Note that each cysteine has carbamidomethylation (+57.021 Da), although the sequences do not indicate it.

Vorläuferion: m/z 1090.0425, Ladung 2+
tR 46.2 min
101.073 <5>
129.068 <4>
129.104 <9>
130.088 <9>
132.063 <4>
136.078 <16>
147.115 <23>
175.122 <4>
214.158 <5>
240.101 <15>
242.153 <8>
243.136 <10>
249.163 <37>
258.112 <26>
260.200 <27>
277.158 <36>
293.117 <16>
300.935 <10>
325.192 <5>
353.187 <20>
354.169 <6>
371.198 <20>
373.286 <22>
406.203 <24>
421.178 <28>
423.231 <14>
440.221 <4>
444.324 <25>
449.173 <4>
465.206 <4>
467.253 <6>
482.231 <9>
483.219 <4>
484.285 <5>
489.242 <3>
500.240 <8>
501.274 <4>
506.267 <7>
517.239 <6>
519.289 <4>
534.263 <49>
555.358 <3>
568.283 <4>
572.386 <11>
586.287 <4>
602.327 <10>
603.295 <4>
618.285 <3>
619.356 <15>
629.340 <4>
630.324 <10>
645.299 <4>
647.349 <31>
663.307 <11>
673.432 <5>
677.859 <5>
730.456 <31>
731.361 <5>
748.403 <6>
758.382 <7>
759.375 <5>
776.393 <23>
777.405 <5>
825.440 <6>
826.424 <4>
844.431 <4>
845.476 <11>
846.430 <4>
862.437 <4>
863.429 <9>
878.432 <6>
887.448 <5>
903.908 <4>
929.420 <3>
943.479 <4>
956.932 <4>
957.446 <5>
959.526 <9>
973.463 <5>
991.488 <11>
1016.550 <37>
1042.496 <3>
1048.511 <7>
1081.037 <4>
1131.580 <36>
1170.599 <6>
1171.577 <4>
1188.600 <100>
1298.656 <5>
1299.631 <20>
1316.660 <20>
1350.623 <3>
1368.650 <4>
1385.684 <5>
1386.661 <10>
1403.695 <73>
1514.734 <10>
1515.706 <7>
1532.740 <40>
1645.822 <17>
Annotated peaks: 147.115 = y1+ +K | 260.200 = y2+ +I | 373.286 = y3+ +L | 444.324 = y4+ +A | 572.386 = y5+ +Q | 673.432 = y6+ +T | 730.456 = y7+ +G | 845.476 = y8+ +D | 959.526 = y9+ +N | 1016.550 = y10+ +G | 1131.580 = y11+ +N[Deamidated] | 1188.600 = y12+ +G | 1316.660 = y13+ +Q | 1403.695 = y14+ +S | 1532.740 = y15+ +E | 1645.822 = y16+ +L | 887.448 = y17++ +Q | 277.158 = b2+ +LY | 406.203 = b3+ +E | 534.263 = b4+ +Q | 647.349 = b5+ +L | 776.393 = b6+ +E | 863.429 = b7+ +S | 991.488 = b8+ +Q | 1048.511 = b9+ +G | 129.104 = y1-H2O+ | 130.088 = y1-NH3+ | 555.358 = y5-NH3+ | 1170.599 = y12-H2O+ | 1171.577 = y12-NH3+ | 586.287 = y12-NH3++ | 1298.656 = y13-H2O+ | 1299.631 = y13-NH3+ | 1385.684 = y14-H2O+ | 1386.661 = y14-NH3+ | 1514.734 = y15-H2O+ | 1515.706 = y15-NH3+ | 878.432 = y17-H2O++ | 517.239 = b4-NH3+ | 629.340 = b5-H2O+ | 630.324 = b5-NH3+ | 758.382 = b6-H2O+ | 249.163 = a2+ | 506.267 = a4+ | 619.356 = a5+ | 748.403 = a6+ | 1081.037 = p-H2O++ | 214.158 = int. QL-CO | 240.101 = int. EQ-H2O | 242.153 = int. QL | 243.136 = int. LE | 258.112 = int. EQ | 293.117 = int. YE | 353.187 = int. EQL-H2O | 371.198 = int. EQL | 421.178 = int. YEQ | 500.240 = int. EQLE | 101.073 = imm Q | 136.078 = imm Y
Possible peptides:
- LYEQLESQGN[Deamidated]GNDGTQALIK: firm
Modified residues: deamidation on N10
Chemical formula: C92H147N25O36
Precursor mass error: +12.1 ppm
Cleavages seen: 18 of 19
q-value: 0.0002
Organism: Carnobacterium divergens
Neutral mass: 2178.070 Da

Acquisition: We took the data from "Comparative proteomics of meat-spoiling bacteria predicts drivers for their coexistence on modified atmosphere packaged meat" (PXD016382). Sample details: material: bacterial cells; medium: meat simulation medium; time: exponential growth phase. The peptides result from digestion with trypsin. Peptides were fragmented with HCD and the spectra were recorded on Q Exactive HF-X.